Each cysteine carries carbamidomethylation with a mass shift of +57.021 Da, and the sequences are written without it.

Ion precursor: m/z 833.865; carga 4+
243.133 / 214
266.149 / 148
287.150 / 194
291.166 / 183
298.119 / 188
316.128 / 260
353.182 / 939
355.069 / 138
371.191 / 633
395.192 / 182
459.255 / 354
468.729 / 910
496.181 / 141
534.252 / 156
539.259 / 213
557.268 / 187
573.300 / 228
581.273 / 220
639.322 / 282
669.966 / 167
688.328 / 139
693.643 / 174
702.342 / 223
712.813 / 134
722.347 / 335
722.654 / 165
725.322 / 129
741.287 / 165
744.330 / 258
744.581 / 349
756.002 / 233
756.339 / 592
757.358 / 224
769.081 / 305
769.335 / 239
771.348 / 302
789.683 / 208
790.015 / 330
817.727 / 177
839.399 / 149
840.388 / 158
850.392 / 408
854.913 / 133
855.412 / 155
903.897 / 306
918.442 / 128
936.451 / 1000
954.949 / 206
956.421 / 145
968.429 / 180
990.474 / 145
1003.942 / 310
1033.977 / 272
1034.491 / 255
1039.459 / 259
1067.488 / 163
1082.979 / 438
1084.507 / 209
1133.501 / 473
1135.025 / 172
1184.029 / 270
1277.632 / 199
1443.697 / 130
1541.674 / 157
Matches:
1) EIQWES[Phospho]LTTSAAEGAHPS[Phospho]PLMPHENPASGK	fairly high, 95%
Mods: phosphorylation on S6 and phosphorylation on S18; Formula: C137H212N38O53P2S; Intensity explained: 70%; Protein: G-protein coupled receptor 143 (GPR143, P51810); Protein's organism: Homo sapiens; Neutral mass: 3331.431 Da; Residues the ladder does not order: E1-I2, E5-L7, G14-H16, P17-S18, P19-L20, P26-A27, S28-K30
Peak labels:
243.133 / 214 = b2
266.149 / 148 = none
287.150 / 194 = y6++
291.166 / 183 = y3
298.119 / 188 = internal WE-H2O
316.128 / 260 = internal WE
353.182 / 939 = b3-H2O
355.069 / 138 = none
371.191 / 633 = b3
395.192 / 182 = none
459.255 / 354 = y5
468.729 / 910 = y9++
496.181 / 141 = none
534.252 / 156 = y10++
539.259 / 213 = b4-H2O
557.268 / 187 = b4
573.300 / 228 = y6
581.273 / 220 = none
639.322 / 282 = y12++
669.966 / 167 = none
688.328 / 139 = none
693.643 / 174 = none
702.342 / 223 = y7
712.813 / 134 = none
722.347 / 335 = none
722.654 / 165 = none
725.322 / 129 = none
741.287 / 165 = none
744.330 / 258 = none
744.581 / 349 = none
756.002 / 233 = y22+++
756.339 / 592 = y22+++ iso1
757.358 / 224 = none
769.081 / 305 = none
769.335 / 239 = none
771.348 / 302 = y14++
789.683 / 208 = y23+++
790.015 / 330 = y23+++ iso1
817.727 / 177 = none
839.399 / 149 = y8
840.388 / 158 = none
850.392 / 408 = none
854.913 / 133 = y17-H3PO4++
855.412 / 155 = y17-H3PO4++ iso1
903.897 / 306 = y17++
918.442 / 128 = y9-H2O
936.451 / 1000 = y9
954.949 / 206 = y19-H3PO4++
956.421 / 145 = none
968.429 / 180 = y18++
990.474 / 145 = y20-H3PO4++
1003.942 / 310 = y19++
1033.977 / 272 = y21-H3PO4++
1034.491 / 255 = y21-H3PO4++ iso1
1039.459 / 259 = y20++
1067.488 / 163 = y10
1082.979 / 438 = y21++
1084.507 / 209 = none
1133.501 / 473 = none
1135.025 / 172 = y23-H3PO4++
1184.029 / 270 = y23++
1277.632 / 199 = y12
1443.697 / 130 = y14-H3PO4
1541.674 / 157 = y14

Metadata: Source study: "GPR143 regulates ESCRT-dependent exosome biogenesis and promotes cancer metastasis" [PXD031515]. Source species: Homo sapiens. The instrument used was Q Exactive.